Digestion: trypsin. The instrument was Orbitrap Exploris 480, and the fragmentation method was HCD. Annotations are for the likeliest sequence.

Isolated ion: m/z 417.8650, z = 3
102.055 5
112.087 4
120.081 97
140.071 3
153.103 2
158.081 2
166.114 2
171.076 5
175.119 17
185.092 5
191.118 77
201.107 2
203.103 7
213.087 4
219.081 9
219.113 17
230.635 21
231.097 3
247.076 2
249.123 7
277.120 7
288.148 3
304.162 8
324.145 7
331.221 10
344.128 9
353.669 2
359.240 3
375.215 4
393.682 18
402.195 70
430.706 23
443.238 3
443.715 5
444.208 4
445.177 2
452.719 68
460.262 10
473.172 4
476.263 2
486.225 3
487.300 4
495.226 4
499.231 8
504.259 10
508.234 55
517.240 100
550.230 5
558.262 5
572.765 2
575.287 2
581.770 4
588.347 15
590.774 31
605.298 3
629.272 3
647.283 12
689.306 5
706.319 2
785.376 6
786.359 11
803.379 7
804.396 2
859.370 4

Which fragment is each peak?
175.119: y1 +R, 331.221: y2 +R, 166.114: y2 2+, 460.262: y3 +E, 230.635: y3 2+, 575.287: y4 +D, 288.148: y4 2+, 353.669: y5 2+ +M, 803.379: y6 +P, 402.195: y6 2+, 452.719: y7 2+ +T, 517.240: y8 2+ +E, 590.774: y9 2+ +F, 219.113: b2 +AF, 443.238: y3-NH3, 558.262: y4-NH3, 689.306: y5-NH3, 785.376: y6-H2O, 786.359: y6-NH3, 393.682: y6-NH3 2+, 443.715: y7-H2O 2+, 444.208: y7-NH3 2+, 508.234: y8-H2O 2+, 581.770: y9-H2O 2+, 191.118: a2, 203.103: internal ET-CO, 213.087: internal ET-H2O, 219.081: internal MD-CO, 231.097: internal ET, 247.076: internal MD, 249.123: internal FE-CO, 277.120: internal FE, 344.128: internal PMD, 445.177: internal TPMD, 473.172: internal PMDE, 629.272: internal PMDER, 102.055: immonium E, 112.087: immonium R-NH3, 120.081: immonium F

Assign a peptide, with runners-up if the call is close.
AFETPMDERR
Confidence: 99%

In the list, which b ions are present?
b2.

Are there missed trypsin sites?
Missed after R9; count 1.

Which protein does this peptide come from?
Small ribosomal subunit protein bS21 (rpsU, B2UNE2), residues 37 to 46.

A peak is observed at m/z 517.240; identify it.
m/z 517.240 corresponds to y8 2+, i.e. the last 8 residues (ETPMDERR), charge 2+.